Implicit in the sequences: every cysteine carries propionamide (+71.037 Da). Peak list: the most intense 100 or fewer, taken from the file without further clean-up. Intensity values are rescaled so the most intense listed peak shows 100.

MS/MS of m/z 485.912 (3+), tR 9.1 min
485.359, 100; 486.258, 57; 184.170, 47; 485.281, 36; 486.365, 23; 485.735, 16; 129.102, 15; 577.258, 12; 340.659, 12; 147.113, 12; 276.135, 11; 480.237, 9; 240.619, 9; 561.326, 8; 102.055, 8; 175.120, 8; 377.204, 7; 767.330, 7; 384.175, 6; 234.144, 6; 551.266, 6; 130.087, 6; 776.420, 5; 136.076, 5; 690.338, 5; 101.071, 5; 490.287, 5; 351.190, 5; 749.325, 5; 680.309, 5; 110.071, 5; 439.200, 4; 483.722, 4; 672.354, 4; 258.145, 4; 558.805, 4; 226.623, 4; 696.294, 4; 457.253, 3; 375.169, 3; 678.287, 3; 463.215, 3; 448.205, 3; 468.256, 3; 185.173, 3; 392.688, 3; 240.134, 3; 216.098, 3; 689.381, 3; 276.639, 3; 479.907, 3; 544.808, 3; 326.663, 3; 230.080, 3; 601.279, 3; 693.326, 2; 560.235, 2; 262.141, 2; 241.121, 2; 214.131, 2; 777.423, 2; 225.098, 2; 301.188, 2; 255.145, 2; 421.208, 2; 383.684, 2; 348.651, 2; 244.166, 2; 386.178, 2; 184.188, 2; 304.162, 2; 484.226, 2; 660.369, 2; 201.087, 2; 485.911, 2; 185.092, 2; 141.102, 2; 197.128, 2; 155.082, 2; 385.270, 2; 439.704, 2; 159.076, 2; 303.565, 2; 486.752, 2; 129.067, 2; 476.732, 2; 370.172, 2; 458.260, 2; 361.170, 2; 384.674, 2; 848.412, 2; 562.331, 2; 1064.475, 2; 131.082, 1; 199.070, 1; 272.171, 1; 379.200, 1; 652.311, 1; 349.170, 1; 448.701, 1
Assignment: GRHEAESQALTEK
Probability correct: 0.99
Mods: none
Chemical formula: C59H98N20O23
Theoretical neutral mass: 1454.7114 Da
Backbone bonds with an ion: 10 of 12
From protein: BICD cargo adaptor 2 (BICD2, G3N3P0)
Taxon: Bos taurus
Order not shown by the fragments: G1-R2, T11-E12
Peak assignments: imm Q 101.071 | imm E 102.055 | imm H 110.071 | y1-H2O 129.102 | y1-NH3 130.087 | y1 147.113 | internal EA 201.087 | b2 214.131 | internal SQ 216.098 | b4++ 240.619 | b4++ isotope 241.121 | y2-H2O 258.145 | b5++ 276.135 | b5++ isotope 276.639 | b6++ 340.659 | b3 351.190 | b7-H2O++ 375.169 | y3 377.204 | b7++ 384.175 | b7++ isotope 384.674 | b8-H2O++ 439.200 | b8-H2O++ isotope 439.704 | b8++ 448.205 | precursor-H2O+++ 479.907 | b4 480.237 | b9++ 483.722 | b9++ isotope 484.226 | precursor+++ 485.911 | y4 490.287 | b5 551.266 | y5 561.326 | y5 isotope 562.331 | y6-NH3 672.354 | b6 680.309 | y6 689.381 | b7-H2O 749.325 | b7 767.330 | y7 776.420 | y7 isotope 777.423

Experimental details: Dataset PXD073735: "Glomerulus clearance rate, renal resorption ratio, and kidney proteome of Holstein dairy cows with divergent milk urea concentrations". Sample source (organism): Bos taurus. Conditions of this sample: strain: German Holstein; material: kidney cortex and medulla; medium: total mixed ration, 15% crude protein. Proteolysis: trypsin. Measurements were performed with Q Exactive HF as the instrument.